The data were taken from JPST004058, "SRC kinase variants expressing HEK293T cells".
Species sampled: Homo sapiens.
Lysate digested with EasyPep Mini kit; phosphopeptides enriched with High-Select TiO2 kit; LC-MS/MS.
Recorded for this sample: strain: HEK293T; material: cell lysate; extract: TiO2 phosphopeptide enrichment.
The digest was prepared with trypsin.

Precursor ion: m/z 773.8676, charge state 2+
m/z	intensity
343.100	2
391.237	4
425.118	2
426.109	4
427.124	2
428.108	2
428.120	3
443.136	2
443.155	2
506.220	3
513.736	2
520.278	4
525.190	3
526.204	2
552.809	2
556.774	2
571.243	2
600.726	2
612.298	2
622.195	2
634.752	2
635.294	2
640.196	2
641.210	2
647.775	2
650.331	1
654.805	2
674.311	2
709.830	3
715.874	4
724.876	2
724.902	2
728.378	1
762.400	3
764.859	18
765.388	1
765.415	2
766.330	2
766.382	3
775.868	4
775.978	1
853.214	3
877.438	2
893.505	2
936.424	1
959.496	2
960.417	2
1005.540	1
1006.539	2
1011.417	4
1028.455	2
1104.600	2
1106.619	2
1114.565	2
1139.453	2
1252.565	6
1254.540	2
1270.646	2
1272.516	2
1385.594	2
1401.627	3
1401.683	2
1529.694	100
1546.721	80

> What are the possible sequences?
QAY[Phospho]VDKLEELMK
P(correct): 99%
Other possibilities: n/a

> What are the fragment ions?
mz,ion
391.237,y3+
425.118,b3-H2O+
426.109,b3-NH3+
443.136,b3+
520.278,y4+
552.809,y9++
635.294,b10++
640.196,b5-NH3+
674.311,y10++
709.830,y11++
724.876,precursor-H3PO4++
762.400,y6+
764.859,precursor-H2O++
1005.540,y8+
1006.539,y8+ iso1
1104.600,y9+
1139.453,b9-NH3+
1252.565,b10-NH3+
1401.627,y11-NH3+
1546.721,precursor+